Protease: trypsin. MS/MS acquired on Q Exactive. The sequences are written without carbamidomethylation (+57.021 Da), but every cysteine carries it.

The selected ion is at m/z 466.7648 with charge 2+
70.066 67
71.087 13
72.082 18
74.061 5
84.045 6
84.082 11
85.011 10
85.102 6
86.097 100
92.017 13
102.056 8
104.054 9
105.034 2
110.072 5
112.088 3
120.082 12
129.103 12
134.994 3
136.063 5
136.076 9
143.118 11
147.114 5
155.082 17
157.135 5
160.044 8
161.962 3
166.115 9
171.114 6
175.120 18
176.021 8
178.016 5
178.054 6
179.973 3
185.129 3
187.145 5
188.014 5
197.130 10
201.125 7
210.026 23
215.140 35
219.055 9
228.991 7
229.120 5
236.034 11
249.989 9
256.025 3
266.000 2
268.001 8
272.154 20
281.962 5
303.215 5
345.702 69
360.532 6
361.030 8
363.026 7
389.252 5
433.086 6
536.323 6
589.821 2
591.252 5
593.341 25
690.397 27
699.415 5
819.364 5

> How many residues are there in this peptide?
8 residues.

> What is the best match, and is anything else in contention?
ELPGFLTR (almost certain, 99%)

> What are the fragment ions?
immonium P: 70.066
immonium T: 74.061
immonium E-H2O: 84.045
immonium L/I: 86.097
a1: 102.056
immonium R-NH3: 112.088
immonium F: 120.082
internal-PG: 155.082
y1: 175.120
a2: 215.140
y6^2: 345.702
y3: 389.252
y4: 536.323
y5: 593.341
y6: 690.397

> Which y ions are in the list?
y1, y3, y4, y5 and y6.

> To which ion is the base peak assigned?
The ion immonium L/I gives the peak at m/z 86.097; it corresponds to the immonium ion of leucine or isoleucine.